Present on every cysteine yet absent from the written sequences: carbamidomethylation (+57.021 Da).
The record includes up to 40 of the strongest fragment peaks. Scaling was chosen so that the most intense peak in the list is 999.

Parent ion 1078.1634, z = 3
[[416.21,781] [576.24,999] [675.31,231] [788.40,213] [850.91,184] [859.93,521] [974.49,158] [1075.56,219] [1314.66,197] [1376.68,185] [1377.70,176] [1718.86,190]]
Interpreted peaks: 576.24 y5, 416.21 y4, 675.31 y6, 1075.56 y10, 788.40 y7, 1376.68 y13, 974.49 y9
First choice: NYDGDVQSDSVAQGYGSLGLMTSVLVCPDGK (0.60)

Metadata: organism=Caenorhabditis elegans. Conditions of this sample: material: whole animals, neuronal proteins labelled by TurboID; genotype: pkc-1(nj3) loss of function; pan-neuronal TurboID; time: young adult; extract: streptavidin-enriched proteins, total peptides. Protein digestion was performed with trypsin. Instrument and fragmentation method: Q Exactive HF, HCD.